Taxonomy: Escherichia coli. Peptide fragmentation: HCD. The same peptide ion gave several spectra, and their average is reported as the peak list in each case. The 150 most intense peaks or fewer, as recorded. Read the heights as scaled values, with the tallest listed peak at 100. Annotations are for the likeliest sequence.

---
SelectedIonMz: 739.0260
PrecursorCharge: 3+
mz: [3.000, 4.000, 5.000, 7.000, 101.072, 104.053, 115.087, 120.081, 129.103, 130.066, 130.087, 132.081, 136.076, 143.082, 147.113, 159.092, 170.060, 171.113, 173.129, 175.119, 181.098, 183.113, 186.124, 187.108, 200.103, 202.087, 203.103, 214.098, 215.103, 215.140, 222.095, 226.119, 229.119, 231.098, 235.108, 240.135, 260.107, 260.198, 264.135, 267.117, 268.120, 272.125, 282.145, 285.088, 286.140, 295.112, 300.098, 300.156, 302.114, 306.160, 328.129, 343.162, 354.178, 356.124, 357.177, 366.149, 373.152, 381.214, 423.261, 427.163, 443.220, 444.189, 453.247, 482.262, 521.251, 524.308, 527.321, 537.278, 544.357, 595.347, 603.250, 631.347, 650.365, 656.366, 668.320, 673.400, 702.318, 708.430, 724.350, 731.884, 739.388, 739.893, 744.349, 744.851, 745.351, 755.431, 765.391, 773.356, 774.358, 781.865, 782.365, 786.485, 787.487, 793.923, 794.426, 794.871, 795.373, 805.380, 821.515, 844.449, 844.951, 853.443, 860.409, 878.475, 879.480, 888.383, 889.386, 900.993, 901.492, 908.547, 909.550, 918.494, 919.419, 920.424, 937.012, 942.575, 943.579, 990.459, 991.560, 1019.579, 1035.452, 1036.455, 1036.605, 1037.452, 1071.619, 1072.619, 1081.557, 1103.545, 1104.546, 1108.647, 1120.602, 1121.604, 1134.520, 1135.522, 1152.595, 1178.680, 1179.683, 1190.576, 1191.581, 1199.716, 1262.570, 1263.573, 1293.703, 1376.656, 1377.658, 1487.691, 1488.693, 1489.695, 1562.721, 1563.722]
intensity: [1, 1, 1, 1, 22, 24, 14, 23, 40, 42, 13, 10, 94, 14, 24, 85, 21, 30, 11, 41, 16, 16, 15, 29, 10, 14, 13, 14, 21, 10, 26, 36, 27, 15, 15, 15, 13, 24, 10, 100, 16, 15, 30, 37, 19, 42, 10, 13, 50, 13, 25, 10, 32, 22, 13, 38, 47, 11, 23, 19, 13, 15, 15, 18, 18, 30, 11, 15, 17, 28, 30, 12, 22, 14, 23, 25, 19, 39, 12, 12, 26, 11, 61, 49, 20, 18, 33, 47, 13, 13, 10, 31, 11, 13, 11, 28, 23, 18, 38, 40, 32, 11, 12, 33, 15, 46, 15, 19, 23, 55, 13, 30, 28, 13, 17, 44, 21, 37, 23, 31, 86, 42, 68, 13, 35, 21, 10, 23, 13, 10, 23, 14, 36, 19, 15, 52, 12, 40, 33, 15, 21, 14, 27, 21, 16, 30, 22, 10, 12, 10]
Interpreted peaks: y8 (1035.452); y12^2 (744.349); y12^2 isotope (744.851); y6 (773.356); y7 (888.383); y8 isotope (1036.455); y1 (175.119); y9 (1134.520); y4 (603.250); y12 (1487.691); y13^2 (794.871); b2 (229.119); Imm-M (104.053); y13^2 isotope (795.373); Imm-F (120.081); Imm-Q (101.072); y12 isotope (1488.693); y10 (1262.570); y12^2 2nd isotope (745.351); y9 isotope (1135.522); y5 (702.318); y7 isotope (889.386); y10 isotope (1263.573); y2 (306.160); y6 isotope (774.358); y3 (443.220); y8 2nd isotope (1037.452); b10 (1081.557); y12 2nd isotope (1489.695)
Potential peptides:
1) LDPTTVTPQQVFN[+0.9840]AVC[+57.0215]HMR 99%
Modifications: deamidation on N13 and carbamidomethylation on C16
Elemental formula: C95H151N27O30S2
Monoisotopic mass: 2214.0562 Da
Intensity explained: 23%
Bonds covered: 13 of 18
From protein: UDP-N-acetylenolpyruvoylglucosamine reductase (murB, P08373)
Residues: 196-214
Protein's organism: Escherichia coli
Residues whose order the peaks leave open: L1-D2, P3-V6, P8-Q9